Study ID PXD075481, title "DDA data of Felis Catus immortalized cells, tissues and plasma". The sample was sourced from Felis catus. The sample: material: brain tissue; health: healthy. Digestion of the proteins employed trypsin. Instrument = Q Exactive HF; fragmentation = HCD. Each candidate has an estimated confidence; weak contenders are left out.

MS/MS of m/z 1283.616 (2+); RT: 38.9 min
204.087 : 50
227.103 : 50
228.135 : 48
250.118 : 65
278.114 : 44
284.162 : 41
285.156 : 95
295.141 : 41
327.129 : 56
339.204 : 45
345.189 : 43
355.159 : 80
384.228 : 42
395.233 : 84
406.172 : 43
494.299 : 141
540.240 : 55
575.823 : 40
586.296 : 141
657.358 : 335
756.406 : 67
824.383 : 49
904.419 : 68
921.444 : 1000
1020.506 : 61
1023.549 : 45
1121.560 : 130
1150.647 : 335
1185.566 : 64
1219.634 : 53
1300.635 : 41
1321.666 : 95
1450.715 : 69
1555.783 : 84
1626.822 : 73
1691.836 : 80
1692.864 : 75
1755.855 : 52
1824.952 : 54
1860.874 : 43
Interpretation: VVGGSGPEQEASFTVTVPPSAGSSYR (90%)
Modifications: none; Intensity explained: 44%; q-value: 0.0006; Protein's organism: Felis catus; Observed mass: 2565.217 Da
Peaks accounted for:
* 227.103 = int(PE)
* 355.159 = int(PEQ)
* 824.383 = y8
* 904.419 = y9-NH3
* 921.444 = y9
* 1020.506 = y10
* 1121.560 = y11
* 1321.666 = y13
* 1450.715 = y14-H2O
* 1555.783 = y15
* 1626.822 = y16
* 1755.855 = y17